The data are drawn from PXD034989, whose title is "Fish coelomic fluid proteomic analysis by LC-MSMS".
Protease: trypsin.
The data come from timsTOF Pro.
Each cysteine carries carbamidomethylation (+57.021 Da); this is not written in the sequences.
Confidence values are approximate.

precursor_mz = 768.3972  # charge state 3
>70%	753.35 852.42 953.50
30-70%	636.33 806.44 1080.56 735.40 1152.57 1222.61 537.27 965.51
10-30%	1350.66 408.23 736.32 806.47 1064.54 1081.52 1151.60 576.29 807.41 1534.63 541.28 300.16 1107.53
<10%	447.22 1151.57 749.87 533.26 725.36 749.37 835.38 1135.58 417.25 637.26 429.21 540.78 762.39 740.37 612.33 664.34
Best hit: VPVNDNNVLDAAQFAVVEFNK - high, 99%
Formula: C103H159N27O33
Theoretical neutral mass: 2302.1594 Da
Intensity explained: 73%
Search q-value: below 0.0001
Measured neutral mass: 2302.170 Da
Peaks accounted for: 300.16 [internal-LDA]; 408.23 [y3]; 417.25 [internal-FAVV]; 537.27 [y4]; 612.33 [y11 2+]; 636.33 [y5]; 725.36 [a7]; 735.40 [y6]; 736.32 [b7-NH3]; 753.35 [b7]; 762.39 [parent-H2O 3+]; 806.44 [y7]; 835.38 [b8-NH3]; 852.42 [b8]; 953.50 [y8]; 965.51 [b9]; 1064.54 [y9-NH3]; 1135.58 [y10-NH3]; 1151.57 [b11]; 1222.61 [b12]; 1350.66 [b13]